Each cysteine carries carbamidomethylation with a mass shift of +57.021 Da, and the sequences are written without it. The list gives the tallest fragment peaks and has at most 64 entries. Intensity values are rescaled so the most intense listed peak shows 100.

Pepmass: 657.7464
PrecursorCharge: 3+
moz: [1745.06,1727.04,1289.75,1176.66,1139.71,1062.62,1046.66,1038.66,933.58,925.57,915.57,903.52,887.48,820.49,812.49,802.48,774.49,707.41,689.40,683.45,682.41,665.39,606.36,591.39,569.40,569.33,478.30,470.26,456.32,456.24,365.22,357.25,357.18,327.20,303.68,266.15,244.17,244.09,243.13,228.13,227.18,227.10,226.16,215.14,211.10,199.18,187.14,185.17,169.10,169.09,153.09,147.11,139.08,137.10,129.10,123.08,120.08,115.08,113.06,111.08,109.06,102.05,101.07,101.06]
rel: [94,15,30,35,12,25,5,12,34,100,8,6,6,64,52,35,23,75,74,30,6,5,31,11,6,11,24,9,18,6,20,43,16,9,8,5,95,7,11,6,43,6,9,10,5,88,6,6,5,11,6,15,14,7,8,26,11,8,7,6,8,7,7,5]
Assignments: 147.11 y1, 244.17 y2, 357.25 y3, 456.32 y4, 569.40 y5, 683.45 y6, 812.49 y7, 925.57 y8, 1038.66 y9, 1139.71 y10, 1745.06 y16, 227.18 b2, 591.39 b6, 933.58 b9, 1046.66 b10, 129.10 y1-H2O, 226.16 y2-H2O, 682.41 y12-NH3²⁺, 1727.04 y16-H2O, 915.57 b9-H2O, 199.18 a2, 169.10 internal PA, 187.14 internal TI-CO, 215.14 internal TI, 228.13 internal NI, 243.13 internal LE, 244.09 internal EN, 266.15 internal PPA, 327.20 internal NIV, 357.18 internal LEN, 365.22 internal PPAV, 456.24 internal ENIV, 470.26 internal ILEN, 478.30 internal PPAVL, 606.36 internal PPAVLQ, 101.07 immonium Q, 102.05 immonium E
Plausible peptides:
- LLPPAVLQTILENIVLPK, 0.99
Modified residues: none | Monoisotopic mass: 1970.2180 Da | Intensity explained: 63% | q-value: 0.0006

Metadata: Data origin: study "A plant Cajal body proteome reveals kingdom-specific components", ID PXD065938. The biological material was derived from Nicotiana benthamiana. Recorded for this sample: material: leaf nuclear fractions and isolated Cajal bodies; extract: fluorescence-activated sorted nuclei and particles, crosslink reversed; method: label-free, Orbitrap Exploris 480, top20 HCD; pooled peak list. The proteins were cleaved with trypsin. Fragment peaks have been charge-reduced to 1+ wherever their charge could be determined.